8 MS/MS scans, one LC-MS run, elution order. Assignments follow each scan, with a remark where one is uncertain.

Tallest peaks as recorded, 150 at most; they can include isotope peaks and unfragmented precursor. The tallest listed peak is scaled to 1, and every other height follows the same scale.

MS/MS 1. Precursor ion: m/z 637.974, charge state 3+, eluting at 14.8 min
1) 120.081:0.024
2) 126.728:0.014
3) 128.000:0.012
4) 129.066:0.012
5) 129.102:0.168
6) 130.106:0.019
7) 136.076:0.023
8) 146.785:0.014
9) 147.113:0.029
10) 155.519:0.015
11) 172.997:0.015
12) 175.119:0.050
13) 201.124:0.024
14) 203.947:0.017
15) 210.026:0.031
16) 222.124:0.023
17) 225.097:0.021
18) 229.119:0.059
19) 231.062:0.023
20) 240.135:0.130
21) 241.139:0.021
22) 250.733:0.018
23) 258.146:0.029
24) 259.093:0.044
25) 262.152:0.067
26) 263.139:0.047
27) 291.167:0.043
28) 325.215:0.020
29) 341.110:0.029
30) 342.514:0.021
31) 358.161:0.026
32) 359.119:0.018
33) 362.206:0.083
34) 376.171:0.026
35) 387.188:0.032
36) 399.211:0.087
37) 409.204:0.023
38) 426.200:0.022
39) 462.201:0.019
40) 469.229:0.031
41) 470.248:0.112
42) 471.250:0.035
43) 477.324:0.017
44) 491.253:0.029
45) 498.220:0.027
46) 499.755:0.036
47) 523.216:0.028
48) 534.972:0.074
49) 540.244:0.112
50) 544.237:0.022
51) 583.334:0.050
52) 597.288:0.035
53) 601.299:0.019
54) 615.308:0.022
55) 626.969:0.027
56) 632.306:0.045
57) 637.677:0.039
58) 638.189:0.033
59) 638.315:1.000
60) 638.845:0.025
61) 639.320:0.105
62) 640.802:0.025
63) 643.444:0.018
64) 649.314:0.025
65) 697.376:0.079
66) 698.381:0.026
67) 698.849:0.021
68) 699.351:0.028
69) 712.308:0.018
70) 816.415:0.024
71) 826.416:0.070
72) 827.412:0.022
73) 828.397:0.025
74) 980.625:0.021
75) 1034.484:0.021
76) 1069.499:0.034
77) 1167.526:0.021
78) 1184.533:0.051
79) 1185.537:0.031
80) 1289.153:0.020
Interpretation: EKEEVIDDQENLAHSR
ID confidence: 0.99
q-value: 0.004
Fragment matches: y1 +R at 175.119, y2 +S at 262.152, y3 +H at 399.211, y4 +A at 470.248, y5 +L at 583.334, y6 +N at 697.376, y7 +E at 826.416, y9 +DQ at 1069.499, y10 +D at 1184.533, y11++ +I at 649.314, y12++ +V at 698.849, b2 +EK at 258.146, b3 +E at 387.188, b5 +EV at 615.308, y8-NH3++ at 469.229, y11-NH3++ at 640.802, b2-H2O at 240.135, b4-H2O at 498.220, b5-H2O at 597.288, prec-NH3+++ at 632.306, internal EV-CO at 201.124, internal HS at 225.097, internal EV at 229.119, internal DD at 231.062, internal EE at 259.093, internal EEV at 358.161, internal DDQ at 359.119, internal EEVI at 471.250, b2-H2O 13C at 241.139, y6 13C at 698.381, y12++ 13C at 699.351, y10 13C at 1185.537

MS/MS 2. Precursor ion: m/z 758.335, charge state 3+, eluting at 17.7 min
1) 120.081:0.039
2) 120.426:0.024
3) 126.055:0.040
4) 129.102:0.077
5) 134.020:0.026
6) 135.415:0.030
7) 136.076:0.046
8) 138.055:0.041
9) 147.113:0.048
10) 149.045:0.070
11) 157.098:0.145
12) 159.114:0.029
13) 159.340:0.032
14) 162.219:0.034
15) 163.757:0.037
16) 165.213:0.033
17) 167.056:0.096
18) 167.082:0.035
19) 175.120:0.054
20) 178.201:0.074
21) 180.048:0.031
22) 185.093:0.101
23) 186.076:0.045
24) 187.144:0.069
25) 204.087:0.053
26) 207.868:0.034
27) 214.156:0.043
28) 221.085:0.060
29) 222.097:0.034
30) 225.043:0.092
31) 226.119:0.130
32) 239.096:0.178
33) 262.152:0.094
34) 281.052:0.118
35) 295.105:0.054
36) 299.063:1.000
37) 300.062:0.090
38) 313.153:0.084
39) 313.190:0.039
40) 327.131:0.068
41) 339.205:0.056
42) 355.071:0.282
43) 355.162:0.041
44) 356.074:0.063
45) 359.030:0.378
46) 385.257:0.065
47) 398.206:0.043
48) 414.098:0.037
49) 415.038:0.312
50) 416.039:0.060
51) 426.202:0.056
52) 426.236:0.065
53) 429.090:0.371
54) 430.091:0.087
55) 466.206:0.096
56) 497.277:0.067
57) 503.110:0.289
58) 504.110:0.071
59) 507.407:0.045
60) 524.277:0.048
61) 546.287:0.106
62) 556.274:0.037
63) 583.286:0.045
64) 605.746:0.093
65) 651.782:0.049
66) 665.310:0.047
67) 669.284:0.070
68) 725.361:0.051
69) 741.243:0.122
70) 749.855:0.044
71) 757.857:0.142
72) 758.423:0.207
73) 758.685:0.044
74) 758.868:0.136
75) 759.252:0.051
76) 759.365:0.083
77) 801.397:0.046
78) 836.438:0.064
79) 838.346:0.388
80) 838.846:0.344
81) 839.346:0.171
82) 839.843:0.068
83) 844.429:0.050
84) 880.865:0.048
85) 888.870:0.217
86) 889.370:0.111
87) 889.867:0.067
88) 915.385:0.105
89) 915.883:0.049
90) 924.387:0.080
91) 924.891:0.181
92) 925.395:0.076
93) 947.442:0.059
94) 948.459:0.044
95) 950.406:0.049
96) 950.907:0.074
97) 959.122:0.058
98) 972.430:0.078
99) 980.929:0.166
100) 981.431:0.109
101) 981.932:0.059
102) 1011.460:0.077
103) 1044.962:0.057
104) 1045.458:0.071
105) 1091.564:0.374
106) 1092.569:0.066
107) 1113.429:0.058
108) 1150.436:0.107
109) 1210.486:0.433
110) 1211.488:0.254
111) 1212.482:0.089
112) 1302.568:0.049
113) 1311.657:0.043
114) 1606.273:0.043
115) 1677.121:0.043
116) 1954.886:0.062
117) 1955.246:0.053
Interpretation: SPQLATPGSSHPGEEEC(cam)RNGY
ID confidence: 0.90
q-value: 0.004
Fragment matches: y5 at 669.284, y9 at 1113.429, y10 +P at 1210.486, y10++ at 605.746, y15++ at 838.346, y16++ +T at 888.870, y17++ +A at 924.387, y18++ +L at 980.929, y19++ +Q at 1044.962, b2 +SP at 185.093, b3 +Q at 313.153, b4 +L at 426.236, b5 +A at 497.277, y17-H2O++ at 915.385, b2-H2O at 167.082, b14-NH3++ at 665.310, a2 at 157.098, internal QLA at 313.190, internal PQL at 339.205, internal PGSSH at 466.206, immonium Y at 136.076, y15++ 13C at 838.846, y15++ 13C2 at 839.346, y15++ 13C3 at 839.843, y16++ 13C at 889.370, y16++ 13C2 at 889.867, y17-H2O++ 13C at 915.883, y18++ 13C at 981.431, y18++ 13C2 at 981.932, y19++ 13C at 1045.458, y10 13C at 1211.488, y10 13C2 at 1212.482

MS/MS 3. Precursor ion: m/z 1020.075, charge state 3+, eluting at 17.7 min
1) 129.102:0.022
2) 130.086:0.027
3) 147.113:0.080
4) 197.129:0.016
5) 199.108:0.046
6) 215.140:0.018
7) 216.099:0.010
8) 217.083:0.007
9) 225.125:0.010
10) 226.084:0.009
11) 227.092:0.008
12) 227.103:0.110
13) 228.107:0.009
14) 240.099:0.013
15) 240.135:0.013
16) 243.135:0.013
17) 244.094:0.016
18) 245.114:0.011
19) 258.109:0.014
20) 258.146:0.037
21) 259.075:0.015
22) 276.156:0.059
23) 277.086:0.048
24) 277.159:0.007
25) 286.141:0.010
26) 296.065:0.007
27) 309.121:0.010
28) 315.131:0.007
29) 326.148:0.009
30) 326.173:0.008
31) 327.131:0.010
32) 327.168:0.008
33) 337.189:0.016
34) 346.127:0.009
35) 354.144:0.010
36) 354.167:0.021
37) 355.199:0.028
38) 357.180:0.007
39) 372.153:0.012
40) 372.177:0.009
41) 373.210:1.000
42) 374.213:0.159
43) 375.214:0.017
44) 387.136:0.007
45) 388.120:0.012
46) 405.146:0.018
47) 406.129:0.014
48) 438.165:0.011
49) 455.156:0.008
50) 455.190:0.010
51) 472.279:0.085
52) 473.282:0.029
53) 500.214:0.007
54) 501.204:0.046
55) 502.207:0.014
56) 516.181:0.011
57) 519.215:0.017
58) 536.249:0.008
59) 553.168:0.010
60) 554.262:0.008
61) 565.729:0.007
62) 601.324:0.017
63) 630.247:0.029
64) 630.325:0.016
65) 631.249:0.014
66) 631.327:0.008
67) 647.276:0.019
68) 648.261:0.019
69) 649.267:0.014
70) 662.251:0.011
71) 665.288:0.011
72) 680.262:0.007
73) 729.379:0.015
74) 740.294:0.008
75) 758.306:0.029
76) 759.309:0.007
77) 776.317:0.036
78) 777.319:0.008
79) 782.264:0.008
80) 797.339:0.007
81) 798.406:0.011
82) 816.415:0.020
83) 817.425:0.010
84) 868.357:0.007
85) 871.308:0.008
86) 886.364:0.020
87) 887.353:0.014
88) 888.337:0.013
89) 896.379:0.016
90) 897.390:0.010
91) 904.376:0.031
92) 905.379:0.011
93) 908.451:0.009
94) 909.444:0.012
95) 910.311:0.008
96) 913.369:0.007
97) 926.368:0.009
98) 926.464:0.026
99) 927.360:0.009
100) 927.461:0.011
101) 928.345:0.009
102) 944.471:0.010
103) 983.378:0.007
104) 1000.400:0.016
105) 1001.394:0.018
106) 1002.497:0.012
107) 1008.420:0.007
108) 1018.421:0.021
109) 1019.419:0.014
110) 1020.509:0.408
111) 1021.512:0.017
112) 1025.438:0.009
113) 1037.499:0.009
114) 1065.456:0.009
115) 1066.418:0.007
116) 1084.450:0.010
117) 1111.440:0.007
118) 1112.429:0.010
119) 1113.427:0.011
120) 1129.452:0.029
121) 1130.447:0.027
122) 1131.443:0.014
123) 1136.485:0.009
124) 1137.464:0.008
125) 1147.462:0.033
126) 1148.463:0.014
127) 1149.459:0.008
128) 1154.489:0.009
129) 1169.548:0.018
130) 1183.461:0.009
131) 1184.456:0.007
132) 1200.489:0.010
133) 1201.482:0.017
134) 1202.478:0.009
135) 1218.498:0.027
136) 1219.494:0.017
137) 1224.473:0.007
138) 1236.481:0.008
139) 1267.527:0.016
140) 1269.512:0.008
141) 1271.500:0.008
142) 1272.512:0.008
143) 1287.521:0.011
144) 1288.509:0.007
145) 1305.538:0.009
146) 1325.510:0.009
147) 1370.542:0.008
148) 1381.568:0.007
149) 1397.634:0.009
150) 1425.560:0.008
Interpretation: ELEM(ox)EQQNEASEENNDQQS(ph)QEVPEK
ID confidence: 0.80
Alternative assignments: ELEM(ox)EQQNEAS(ph)EENNDQQSQEVPEK (0.10)
Fragment matches (first sequence): y1 +K at 147.113, y2 +E at 276.156, y3 +P at 373.210, y4 +V at 472.279, y5 +E at 601.324, y6 +Q at 729.379, y7 +S(ph) at 896.379, y10 +DQQ at 1267.527, y11 +N at 1381.568, b2 +EL at 243.135, b3 +E at 372.177, b4 +M(ox) at 519.215, b5 +E at 648.261, b6 +Q at 776.317, b7 +Q at 904.376, b8 +N at 1018.421, b9 +E at 1147.462, b10 +A at 1218.498, b11 +S at 1305.538, y1-H2O at 129.102, y1-NH3 at 130.086, y2-H2O at 258.146, y3-H2O at 355.199, y7-H3PO4 at 798.406, y8-H3PO4 at 926.464, y10-H3PO4 at 1169.548, y12-H3PO4 at 1397.634, b2-H2O at 225.125, b3-H2O at 354.167, b4-H2O at 501.204, b5-H2O at 630.247, b6-H2O at 758.306, b7-H2O at 886.364, b7-NH3 at 887.353, b8-H2O at 1000.400, b8-NH3 at 1001.394, b9-H2O at 1129.452, b10-H2O at 1200.489, b10-NH3 at 1201.482, b11-H2O at 1287.521, a2 at 215.140, internal VP at 197.129, internal PE-CO at 199.108, internal NE-CO at 216.099, internal SE at 217.083, internal NE-H2O at 226.084, internal PE at 227.103, internal EQ-H2O at 240.099, internal NE at 244.094, internal EQ at 258.109, internal EM(ox)-H2O at 259.075, internal EM(ox) at 277.086, internal QS(ph) at 296.065, internal NEA at 315.131, internal EVP at 326.173, internal SEE at 346.127, internal QNE-H2O at 354.144, internal QEV at 357.180, internal QNE at 372.153, internal M(ox)EQ-H2O at 387.136, internal EM(ox)E-H2O at 388.120, internal M(ox)EQ at 405.146, internal EM(ox)E at 406.129, internal EQQN at 500.214, internal QS(ph)QE at 553.168, internal PE 13C at 228.107, y2 13C at 277.159, y3 13C at 374.213, y3 13C2 at 375.214, y4 13C at 473.282, b4-H2O 13C at 502.207, b5-H2O 13C at 631.249, b5 13C at 649.267, b6-H2O 13C at 759.309, b6 13C at 777.319, y7 13C at 897.390, b7 13C at 905.379, y8-H3PO4 13C at 927.461, b8 13C at 1019.419, b9-H2O 13C at 1130.447, b9-H2O 13C2 at 1131.443, b9 13C at 1148.463, b9 13C2 at 1149.459, b10-NH3 13C at 1202.478, b10 13C at 1219.494

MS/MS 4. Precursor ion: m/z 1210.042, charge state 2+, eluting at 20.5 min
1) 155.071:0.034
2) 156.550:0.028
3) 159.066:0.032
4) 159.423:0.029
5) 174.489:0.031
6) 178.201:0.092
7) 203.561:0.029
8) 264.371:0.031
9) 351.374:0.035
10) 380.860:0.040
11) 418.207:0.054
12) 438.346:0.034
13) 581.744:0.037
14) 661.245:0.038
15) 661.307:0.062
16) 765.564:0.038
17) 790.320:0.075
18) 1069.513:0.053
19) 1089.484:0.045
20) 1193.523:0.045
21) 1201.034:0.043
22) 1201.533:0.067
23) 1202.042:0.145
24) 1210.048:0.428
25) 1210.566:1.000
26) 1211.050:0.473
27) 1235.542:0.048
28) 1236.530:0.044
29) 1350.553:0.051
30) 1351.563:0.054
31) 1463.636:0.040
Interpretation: KNSPSEAQNLDENTTEGWENR
ID confidence: 0.90
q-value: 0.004
Fragment matches: y3 +ENR at 418.207, y5 +GW at 661.307, y10 at 1235.542, y11 +D at 1350.553, y12 +L at 1463.636, b10 at 1069.513, prec-H2O++ at 1201.034, prec++ at 1210.048, prec-H2O++ 13C at 1201.533, prec-H2O++ 13C2 at 1202.042, y11 13C at 1351.563

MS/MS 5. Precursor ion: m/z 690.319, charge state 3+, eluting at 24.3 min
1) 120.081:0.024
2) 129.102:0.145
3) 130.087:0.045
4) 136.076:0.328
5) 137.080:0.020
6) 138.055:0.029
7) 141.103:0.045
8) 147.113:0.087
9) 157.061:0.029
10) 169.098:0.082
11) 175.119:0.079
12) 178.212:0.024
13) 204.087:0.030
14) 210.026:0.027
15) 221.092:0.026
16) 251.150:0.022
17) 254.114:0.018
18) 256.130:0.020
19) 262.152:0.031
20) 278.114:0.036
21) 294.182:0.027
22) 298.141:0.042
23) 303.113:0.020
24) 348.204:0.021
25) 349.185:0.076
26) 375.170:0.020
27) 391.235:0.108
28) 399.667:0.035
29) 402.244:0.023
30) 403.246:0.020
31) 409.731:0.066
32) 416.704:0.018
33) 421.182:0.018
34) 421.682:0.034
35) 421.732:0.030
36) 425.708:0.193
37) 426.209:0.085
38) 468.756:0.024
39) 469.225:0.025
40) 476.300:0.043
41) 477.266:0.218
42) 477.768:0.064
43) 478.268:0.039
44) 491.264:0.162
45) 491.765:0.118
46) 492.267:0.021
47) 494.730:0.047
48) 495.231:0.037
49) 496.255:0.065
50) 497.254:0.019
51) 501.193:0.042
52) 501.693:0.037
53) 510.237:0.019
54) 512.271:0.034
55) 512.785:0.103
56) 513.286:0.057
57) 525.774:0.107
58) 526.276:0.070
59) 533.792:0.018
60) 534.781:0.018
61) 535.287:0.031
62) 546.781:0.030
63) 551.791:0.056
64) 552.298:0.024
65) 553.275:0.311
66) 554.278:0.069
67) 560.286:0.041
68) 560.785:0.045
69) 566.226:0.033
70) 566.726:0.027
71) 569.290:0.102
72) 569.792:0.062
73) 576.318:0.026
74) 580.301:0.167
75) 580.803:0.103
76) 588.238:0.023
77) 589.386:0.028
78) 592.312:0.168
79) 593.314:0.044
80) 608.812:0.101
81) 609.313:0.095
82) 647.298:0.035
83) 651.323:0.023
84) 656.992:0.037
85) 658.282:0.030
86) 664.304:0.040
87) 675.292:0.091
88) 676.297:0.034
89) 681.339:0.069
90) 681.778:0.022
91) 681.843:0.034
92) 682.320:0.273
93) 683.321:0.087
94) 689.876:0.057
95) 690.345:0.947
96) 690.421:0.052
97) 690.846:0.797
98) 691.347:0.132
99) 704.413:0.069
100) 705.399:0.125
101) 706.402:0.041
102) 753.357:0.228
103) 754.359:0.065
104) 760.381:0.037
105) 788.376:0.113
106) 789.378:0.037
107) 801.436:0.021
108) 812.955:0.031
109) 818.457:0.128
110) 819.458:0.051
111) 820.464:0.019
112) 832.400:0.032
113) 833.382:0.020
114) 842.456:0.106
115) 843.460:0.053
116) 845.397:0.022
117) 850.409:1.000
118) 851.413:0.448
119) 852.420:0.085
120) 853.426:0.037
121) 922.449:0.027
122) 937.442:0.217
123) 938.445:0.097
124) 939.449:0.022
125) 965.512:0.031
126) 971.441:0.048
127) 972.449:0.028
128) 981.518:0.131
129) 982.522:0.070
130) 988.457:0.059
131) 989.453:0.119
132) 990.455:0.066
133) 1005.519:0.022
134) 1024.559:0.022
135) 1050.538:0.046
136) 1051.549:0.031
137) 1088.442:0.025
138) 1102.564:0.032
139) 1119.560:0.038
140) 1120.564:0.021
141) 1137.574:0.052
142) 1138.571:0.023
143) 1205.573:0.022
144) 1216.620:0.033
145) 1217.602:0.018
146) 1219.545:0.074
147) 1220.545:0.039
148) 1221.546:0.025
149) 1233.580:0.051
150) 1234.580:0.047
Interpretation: not identified

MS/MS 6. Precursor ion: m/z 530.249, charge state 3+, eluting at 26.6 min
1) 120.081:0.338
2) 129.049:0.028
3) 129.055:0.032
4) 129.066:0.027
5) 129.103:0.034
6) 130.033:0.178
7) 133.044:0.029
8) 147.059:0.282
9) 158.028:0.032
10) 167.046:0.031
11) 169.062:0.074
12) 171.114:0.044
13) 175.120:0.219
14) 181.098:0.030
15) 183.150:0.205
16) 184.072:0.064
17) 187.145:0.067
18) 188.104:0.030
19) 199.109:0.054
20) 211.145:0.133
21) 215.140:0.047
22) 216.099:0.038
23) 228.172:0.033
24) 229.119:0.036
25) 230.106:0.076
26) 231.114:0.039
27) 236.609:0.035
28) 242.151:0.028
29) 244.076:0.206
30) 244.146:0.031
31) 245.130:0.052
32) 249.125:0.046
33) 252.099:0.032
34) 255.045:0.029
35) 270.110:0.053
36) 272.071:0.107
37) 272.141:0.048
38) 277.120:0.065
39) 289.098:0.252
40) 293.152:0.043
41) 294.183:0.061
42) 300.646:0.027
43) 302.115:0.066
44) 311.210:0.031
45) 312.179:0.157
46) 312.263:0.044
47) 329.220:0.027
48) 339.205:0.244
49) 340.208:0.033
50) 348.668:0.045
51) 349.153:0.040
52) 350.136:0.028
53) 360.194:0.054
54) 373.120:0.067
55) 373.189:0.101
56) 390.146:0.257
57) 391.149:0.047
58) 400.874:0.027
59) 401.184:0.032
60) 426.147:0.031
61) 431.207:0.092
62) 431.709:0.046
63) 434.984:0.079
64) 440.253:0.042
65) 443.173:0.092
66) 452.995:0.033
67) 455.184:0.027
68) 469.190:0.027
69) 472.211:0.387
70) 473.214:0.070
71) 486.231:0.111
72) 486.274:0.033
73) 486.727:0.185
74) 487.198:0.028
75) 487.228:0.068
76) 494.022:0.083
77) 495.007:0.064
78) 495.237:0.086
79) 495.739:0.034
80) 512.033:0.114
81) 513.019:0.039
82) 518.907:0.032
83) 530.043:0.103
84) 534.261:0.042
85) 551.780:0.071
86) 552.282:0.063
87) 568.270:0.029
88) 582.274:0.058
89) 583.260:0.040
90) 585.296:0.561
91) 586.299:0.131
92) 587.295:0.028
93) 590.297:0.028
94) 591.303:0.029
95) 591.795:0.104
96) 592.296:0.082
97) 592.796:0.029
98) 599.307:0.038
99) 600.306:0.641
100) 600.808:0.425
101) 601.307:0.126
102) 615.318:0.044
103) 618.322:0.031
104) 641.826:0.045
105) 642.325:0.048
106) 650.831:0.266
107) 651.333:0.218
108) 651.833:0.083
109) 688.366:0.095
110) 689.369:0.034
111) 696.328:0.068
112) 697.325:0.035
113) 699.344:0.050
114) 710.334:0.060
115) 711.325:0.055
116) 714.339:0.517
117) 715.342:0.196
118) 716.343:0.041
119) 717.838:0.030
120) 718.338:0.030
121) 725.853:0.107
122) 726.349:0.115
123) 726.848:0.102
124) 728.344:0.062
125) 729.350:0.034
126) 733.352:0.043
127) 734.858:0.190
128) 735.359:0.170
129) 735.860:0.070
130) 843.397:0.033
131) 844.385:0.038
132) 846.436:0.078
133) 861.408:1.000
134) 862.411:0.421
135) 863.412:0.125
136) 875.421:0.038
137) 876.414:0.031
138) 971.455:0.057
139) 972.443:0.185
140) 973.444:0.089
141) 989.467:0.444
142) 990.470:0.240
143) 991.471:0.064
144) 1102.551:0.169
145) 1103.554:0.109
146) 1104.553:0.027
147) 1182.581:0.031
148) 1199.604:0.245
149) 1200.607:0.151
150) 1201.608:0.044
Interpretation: C(pam)NTPLQFELC(cam)HR
ID confidence: 0.75
Fragment matches: y1 +R at 175.120, y2 +H at 312.179, y3 +C(cam) at 472.211, y3++ at 236.609, y4 +L at 585.296, y4++ at 293.152, y5 +E at 714.339, y6 +F at 861.408, y6++ at 431.207, y7 +Q at 989.467, y7++ at 495.237, y8 +L at 1102.551, y8++ at 551.780, y9 +P at 1199.604, y9++ at 600.306, y10++ +T at 650.831, b2 +C(pam)N at 289.098, b3 +T at 390.146, b4 +P at 487.198, b6 +LQ at 728.344, y3-NH3 at 455.184, y4-NH3 at 568.270, y5-H2O at 696.328, y5-H2O++ at 348.668, y6-H2O at 843.397, y6-NH3 at 844.385, y7-H2O at 971.455, y7-NH3 at 972.443, y7-H2O++ at 486.231, y7-NH3++ at 486.727, y9-NH3 at 1182.581, y9-H2O++ at 591.303, y9-NH3++ at 591.795, y10-H2O++ at 641.826, y11-NH3++ at 699.344, b2-NH3 at 272.071, b3-NH3 at 373.120, b4-H2O at 469.190, b5-H2O at 582.274, b5-NH3 at 583.260, b6-H2O at 710.334, a1 at 147.059, internal TP-CO at 171.114, internal TP-H2O at 181.098, internal PL-CO at 183.150, internal NT-CO at 188.104, internal TP at 199.109, internal PL at 211.145, internal NT at 216.099, internal LQ at 242.151, internal FE-CO at 249.125, internal FE at 277.120, internal PLQ at 339.205, internal TPLQ at 440.253, internal PLQF at 486.274, internal PLQFE at 615.318, immonium F at 120.081, immonium C(cam) at 133.044, internal PLQ 13C at 340.208, b3 13C at 391.149, y6++ 13C at 431.709, y3 13C at 473.214, y7-NH3++ 13C at 487.228, y7++ 13C at 495.739, y8++ 13C at 552.282, y4 13C at 586.299, y9-NH3++ 13C at 592.296, y9-NH3++ 13C2 at 592.796, y9++ 13C at 600.808, y9++ 13C2 at 601.307, y10-H2O++ 13C at 642.325, y10++ 13C at 651.333, y10++ 13C2 at 651.833, y5 13C at 715.342, y5 13C2 at 716.343, b6 13C at 729.350, y6 13C at 862.411, y6 13C2 at 863.412, y7-NH3 13C at 973.444, y7 13C at 990.470, y7 13C2 at 991.471, y8 13C at 1103.554, y8 13C2 at 1104.553, y9 13C at 1200.607, y9 13C2 at 1201.608

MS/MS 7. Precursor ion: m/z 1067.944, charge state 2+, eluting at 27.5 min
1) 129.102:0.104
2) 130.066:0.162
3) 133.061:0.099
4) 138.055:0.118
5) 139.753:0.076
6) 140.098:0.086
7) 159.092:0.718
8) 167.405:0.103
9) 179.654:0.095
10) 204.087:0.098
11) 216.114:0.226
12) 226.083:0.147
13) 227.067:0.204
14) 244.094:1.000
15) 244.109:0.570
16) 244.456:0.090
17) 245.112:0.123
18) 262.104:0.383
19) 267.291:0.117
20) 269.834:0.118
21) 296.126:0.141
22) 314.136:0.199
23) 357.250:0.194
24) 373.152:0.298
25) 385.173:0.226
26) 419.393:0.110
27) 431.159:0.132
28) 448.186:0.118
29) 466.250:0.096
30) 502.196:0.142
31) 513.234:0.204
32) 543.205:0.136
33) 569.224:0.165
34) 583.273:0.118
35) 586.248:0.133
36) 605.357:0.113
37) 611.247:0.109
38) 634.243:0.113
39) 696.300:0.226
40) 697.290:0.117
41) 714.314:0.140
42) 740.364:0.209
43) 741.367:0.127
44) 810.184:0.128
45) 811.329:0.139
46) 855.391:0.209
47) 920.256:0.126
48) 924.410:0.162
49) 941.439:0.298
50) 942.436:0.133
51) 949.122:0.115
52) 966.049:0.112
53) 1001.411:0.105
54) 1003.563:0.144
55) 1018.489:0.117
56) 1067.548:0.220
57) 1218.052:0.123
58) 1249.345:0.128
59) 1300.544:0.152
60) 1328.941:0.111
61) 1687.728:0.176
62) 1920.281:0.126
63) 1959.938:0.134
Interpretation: NSPSEAQNLDENTTEGWEN
ID confidence: 0.90
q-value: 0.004
Fragment matches: y1 +N at 133.061, y2 +E at 262.104, y3 +W at 448.186, y5 +EG at 634.243, b6 at 586.248, b7 +Q at 714.314, b9 +NL at 941.439, b16 at 1687.728, y2-H2O at 244.094, y3-NH3 at 431.159, b6-NH3 at 569.224, b7-H2O at 696.300, b7-NH3 at 697.290, b8-NH3 at 811.329, b9-NH3 at 924.410, internal PSE-H2O at 296.126, internal PSE at 314.136, internal EGW at 373.152, internal PSEA at 385.173, internal EGWE at 502.196, internal PSEAQ at 513.234, immonium W at 159.092, b9 13C at 942.436

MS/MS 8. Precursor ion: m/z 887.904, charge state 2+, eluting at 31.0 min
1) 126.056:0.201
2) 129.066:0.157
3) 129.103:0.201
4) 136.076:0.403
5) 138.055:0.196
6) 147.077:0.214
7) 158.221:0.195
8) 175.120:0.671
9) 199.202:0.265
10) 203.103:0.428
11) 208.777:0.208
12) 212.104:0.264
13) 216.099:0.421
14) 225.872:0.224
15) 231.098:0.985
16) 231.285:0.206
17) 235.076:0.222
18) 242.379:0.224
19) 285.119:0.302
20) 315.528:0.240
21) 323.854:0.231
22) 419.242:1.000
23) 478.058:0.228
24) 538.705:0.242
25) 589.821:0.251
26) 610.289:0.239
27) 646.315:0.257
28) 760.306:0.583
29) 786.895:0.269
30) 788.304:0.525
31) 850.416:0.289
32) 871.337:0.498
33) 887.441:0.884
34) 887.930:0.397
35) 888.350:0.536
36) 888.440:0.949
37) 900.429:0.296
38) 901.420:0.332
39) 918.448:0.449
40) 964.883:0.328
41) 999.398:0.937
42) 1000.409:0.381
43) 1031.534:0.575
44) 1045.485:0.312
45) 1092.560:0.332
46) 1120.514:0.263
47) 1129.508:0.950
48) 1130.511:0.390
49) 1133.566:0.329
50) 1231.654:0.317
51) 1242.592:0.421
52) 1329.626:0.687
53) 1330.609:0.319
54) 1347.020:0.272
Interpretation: TESQSLLQQSSS(ph)PFR
ID confidence: 0.85
Alternative assignments: TESQSLLQQSS(ph)SPFR (0.10); TESQSLLQQS(ph)SSPFR (0.05)
Fragment matches (first sequence): y1 +R at 175.120, y3 +PF at 419.242, y6 +SSS(ph) at 760.306, y9 +LQQ at 1129.508, y10 +L at 1242.592, y11 +S at 1329.626, b2 +TE at 231.098, y7-NH3 at 871.337, y8-H3PO4 at 918.448, y8-NH3 at 999.398, y9-H3PO4 at 1031.534, y11-H3PO4 at 1231.654, a2 at 203.103, internal SQ at 216.099, y8-NH3 13C at 1000.409, y9 13C at 1130.511

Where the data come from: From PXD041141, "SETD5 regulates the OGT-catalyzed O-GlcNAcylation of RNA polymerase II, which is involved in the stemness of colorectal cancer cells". The material is from Homo sapiens. Experimental condition: strain: HEK293T; material: cells, anti-FLAG immunoprecipitate (SETD5 gel band); genotype: Flag-SETD5 and OGT overexpression; treatment: Thiamet-G (OGA inhibitor); extract: anti-FLAG immunoprecipitation, in-gel tryptic digest. The digestion used trypsin. Measured on Orbitrap Fusion Lumos (HCD).